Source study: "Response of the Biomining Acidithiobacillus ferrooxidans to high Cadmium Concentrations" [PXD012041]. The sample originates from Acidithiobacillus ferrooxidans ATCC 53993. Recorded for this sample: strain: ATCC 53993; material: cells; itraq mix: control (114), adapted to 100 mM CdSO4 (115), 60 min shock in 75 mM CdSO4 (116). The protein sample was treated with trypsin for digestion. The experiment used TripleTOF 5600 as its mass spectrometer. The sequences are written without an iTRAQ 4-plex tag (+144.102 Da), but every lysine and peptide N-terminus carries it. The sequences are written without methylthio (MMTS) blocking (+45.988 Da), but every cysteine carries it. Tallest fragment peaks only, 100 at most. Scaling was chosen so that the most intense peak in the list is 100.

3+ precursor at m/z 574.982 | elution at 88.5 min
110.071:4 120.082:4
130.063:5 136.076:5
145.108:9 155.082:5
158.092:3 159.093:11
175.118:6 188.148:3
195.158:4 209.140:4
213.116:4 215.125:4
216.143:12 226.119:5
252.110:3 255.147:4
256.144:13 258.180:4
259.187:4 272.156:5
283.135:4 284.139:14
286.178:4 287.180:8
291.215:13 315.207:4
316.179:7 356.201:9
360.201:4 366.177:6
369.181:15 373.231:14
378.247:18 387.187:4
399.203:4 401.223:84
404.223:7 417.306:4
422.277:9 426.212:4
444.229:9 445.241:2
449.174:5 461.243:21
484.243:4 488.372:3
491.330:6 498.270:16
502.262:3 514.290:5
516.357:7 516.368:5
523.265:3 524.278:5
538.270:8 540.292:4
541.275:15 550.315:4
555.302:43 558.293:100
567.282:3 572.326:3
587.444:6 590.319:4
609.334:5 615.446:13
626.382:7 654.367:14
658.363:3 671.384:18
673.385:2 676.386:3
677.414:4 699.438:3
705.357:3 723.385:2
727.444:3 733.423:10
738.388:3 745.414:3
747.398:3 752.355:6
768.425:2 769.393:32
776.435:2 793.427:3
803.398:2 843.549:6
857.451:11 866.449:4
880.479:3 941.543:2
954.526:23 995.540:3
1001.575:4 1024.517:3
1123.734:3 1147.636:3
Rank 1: AANPGVDPWLPGAGTR
Confidence: almost certain
Molecular formula: C74[13C]3H119N22[15N]O22
Calculated monoisotopic mass: 1721.8971 Da
Matched intensity: 61%
Bonds covered: 13 of 15
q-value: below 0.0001
Species: Acidithiobacillus ferrooxidans
Precursor neutral mass: 1721.924 Da
Order not shown by the fragments: A13-T15
Explained peaks:
- 145.108: tag ion
- 155.082: internal PG
- 158.092: y(1)-NH3
- 159.093: Imm-W
- 175.118: y(1)
- 188.148: a(1)
- 216.143: b(1)
- 226.119: internal PGA
- 256.144: internal PW-CO
- 259.187: a(2)
- 284.139: internal PW
- 287.180: b(2)
- 373.231: a(3)
- 401.223: b(3)
- 404.223: y(4)
- 444.229: y(5)-NH3
- 461.243: y(5)
- 498.270: b(4)
- 538.270: b(5)-NH3
- 540.292: y(6)-H2O
- 541.275: y(6)-NH3
- 555.302: b(5)
- 558.293: y(6)
- 654.367: b(6)
- 671.384: y(7)
- 752.355: b(7)-NH3
- 769.393: b(7)
- 857.451: y(8)
- 866.449: b(8)
- 954.526: y(9)